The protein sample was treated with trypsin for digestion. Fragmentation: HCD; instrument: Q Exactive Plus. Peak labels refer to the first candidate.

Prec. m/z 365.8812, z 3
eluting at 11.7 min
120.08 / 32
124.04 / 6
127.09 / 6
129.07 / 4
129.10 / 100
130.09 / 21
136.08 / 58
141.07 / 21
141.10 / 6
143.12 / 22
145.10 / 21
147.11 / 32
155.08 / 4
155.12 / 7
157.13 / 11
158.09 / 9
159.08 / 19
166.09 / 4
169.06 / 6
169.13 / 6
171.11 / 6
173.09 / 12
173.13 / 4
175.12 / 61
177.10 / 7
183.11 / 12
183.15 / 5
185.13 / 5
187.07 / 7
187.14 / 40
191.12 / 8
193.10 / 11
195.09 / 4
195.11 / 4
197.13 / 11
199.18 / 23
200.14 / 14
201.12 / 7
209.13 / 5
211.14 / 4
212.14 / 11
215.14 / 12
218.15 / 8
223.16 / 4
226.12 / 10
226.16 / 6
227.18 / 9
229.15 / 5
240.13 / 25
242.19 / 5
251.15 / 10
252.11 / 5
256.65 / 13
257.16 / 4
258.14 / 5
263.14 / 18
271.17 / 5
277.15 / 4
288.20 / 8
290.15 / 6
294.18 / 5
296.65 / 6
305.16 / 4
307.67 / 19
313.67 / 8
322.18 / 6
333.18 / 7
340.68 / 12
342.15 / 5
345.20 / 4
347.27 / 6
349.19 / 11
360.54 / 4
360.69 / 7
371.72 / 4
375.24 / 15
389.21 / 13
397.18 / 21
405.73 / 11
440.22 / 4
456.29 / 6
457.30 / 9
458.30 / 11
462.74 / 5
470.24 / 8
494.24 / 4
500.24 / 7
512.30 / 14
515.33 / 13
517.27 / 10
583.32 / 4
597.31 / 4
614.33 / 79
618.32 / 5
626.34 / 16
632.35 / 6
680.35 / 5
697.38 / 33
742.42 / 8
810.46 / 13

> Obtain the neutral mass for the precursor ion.
Take the m/z, subtract 1.00728, multiply what remains by 3, and you get 1094.622 Da.

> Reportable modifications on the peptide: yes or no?
The answer is no.

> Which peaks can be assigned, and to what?
* 175.12 = y1+
* 288.20 = y2+
* 375.24 = y3+
* 512.30 = y4+
* 256.65 = y4++
* 626.34 = y5+
* 313.67 = y5++
* 697.38 = y6+
* 349.19 = y6++
* 810.46 = y7+
* 405.73 = y7++
* 173.09 = b2+
* 158.09 = y1-NH3+
* 305.16 = y5-NH3++
* 680.35 = y6-NH3+
* 340.68 = y6-NH3++
* 155.08 = b2-H2O+
* 145.10 = a2+

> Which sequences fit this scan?
ATLLANHSLR
ID confidence: 99%
Other possibilities: n/a

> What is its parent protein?
Ribonuclease inhibitor (RNH1, P13489), residues 392 to 401.

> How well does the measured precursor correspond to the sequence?
The calculated value is m/z 365.8805, and the resulting error is +1.9 ppm.

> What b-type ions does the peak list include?
b2.